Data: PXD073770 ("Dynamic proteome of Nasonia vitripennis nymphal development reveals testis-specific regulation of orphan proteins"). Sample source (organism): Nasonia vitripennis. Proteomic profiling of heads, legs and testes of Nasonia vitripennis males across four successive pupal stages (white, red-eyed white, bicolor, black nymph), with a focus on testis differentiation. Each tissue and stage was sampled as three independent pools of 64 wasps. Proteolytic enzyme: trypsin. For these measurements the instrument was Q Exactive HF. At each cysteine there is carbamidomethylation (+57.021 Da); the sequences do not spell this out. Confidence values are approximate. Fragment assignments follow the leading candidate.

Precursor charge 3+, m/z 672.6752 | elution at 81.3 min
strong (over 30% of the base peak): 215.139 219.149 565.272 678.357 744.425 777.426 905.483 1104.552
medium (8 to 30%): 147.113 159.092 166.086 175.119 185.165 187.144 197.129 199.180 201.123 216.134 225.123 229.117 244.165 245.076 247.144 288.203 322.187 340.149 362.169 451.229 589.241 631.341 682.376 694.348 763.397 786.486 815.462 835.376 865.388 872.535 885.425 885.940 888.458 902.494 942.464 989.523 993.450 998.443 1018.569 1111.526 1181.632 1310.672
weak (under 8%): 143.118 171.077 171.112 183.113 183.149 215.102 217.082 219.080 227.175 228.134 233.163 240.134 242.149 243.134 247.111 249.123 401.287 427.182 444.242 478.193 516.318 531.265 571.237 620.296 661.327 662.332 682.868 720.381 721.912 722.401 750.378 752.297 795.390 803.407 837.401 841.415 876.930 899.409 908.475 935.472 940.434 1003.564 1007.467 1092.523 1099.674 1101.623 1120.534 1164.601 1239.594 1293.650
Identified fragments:
a(2): 219.149
y(5): 678.357
y(6): 777.426
y(4): 565.272
y(7): 905.483
y(1): 175.119
y(2): 322.187
b(2): 247.144
y(9): 1181.632
y(8): 1018.569
y(10): 1310.672
b(8): 998.443
internal SK: 216.134
y(7)-NH3: 888.458
b(9): 1111.526
y(3): 451.229
y(12)++: 763.397
internal DE: 245.076
b(3): 362.169
b(7): 835.376
internal QV: 228.134
b(10): 1239.594
y(14)-NH3++: 876.930
y(7)-H2O++: 444.242
internal LQ: 242.149
y(9)-NH3: 1164.601
internal ES: 217.082
internal VD: 215.102
b(10)++: 620.296
y(10)-NH3: 1293.650
y(5)-NH3: 661.327
Matches:
#1 FVDESKEYLQVLNEFR: very strong
Modifications: none; Formula: C92H138N22O29; Backbone bonds with an ion: 13 of 15; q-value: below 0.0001; Species: Nasonia vitripennis; Observed mass: 2015.004 Da